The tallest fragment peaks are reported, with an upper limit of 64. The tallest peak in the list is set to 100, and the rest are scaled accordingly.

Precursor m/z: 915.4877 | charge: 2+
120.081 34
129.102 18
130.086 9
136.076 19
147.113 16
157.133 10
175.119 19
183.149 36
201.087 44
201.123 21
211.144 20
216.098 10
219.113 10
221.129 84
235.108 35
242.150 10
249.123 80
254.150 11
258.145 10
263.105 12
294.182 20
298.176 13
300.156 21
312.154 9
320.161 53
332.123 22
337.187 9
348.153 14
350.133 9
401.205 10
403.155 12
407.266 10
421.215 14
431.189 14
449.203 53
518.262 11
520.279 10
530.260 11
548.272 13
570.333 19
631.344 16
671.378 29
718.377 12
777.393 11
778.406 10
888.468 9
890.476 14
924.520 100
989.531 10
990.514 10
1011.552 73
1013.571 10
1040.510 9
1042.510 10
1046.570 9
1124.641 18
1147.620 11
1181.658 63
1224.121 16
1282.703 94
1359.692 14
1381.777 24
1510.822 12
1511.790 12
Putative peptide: TFAEVTGLSPGVTYLFK - 0.99
Mods: none; Elemental formula: C87H132N18O25; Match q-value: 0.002; Neutral mass: 1828.961 Da; Residues the ladder does not order: T1-F2, P10-V12
Explained peaks:
* 120.081 = immonium F
* 129.102 = y1-H2O
* 130.086 = y1-NH3
* 136.076 = immonium Y
* 147.113 = y1
* 201.087 = int. AE
* 201.123 = int. VT
* 219.113 = int. FA
* 221.129 = a2
* 249.123 = b2
* 254.150 = int. PGV
* 258.145 = int. VTG
* 294.182 = y2
* 298.176 = int. LSP
* 300.156 = int. AEV
* 320.161 = b3
* 348.153 = int. FAE
* 401.205 = int. AEVT
* 407.266 = y3
* 431.189 = b4-H2O
* 449.203 = b4
* 518.262 = int. PGVTY
* 520.279 = a5
* 530.260 = b5-H2O
* 548.272 = b5
* 570.333 = y4
* 631.344 = int. PGVTYL
* 671.378 = y5
* 924.520 = y8
* 1011.552 = y9
* 1124.641 = y10
* 1181.658 = y11
* 1282.703 = y12
* 1381.777 = y13
* 1510.822 = y14

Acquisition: The sample: strain: H9c2. Protein digestion was performed with trypsin. Fragmentation technique: HCD.